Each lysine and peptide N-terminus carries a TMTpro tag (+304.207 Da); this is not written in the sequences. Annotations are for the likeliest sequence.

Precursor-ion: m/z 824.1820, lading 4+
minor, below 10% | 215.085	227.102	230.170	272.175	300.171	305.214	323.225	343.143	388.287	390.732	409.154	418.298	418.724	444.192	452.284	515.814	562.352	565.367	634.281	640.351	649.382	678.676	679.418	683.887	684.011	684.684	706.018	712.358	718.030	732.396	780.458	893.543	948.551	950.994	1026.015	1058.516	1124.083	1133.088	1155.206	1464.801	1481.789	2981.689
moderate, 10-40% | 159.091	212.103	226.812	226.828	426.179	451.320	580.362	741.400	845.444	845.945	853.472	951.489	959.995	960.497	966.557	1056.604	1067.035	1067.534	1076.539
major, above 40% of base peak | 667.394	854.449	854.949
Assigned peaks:
Imm-W	159.091
tag ion	305.214
y(4)-NH3^2	418.724
y(1)	451.320
b(1)	452.284
y(2)-H2O	562.352
b(2)	565.367
y(2)	580.362
y(3)-H2O	649.382
y(3)	667.394
b(4)	780.458
y(4)	853.472
b(5)	893.543
y(5)-H2O	948.551
y(5)	966.557
b(6)	1056.604
Possible sequences: {"FLNTLYTMGPSPEPNM[+15.9949]TILWSEK": 0.50, "FLNTLYTM[+15.9949]GPSPEPNMTILWSEK": 0.45}
Observed mass: 3292.699 Da

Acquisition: Proteins were subjected to digestion with trypsin. For these measurements the instrument was Orbitrap Fusion Lumos.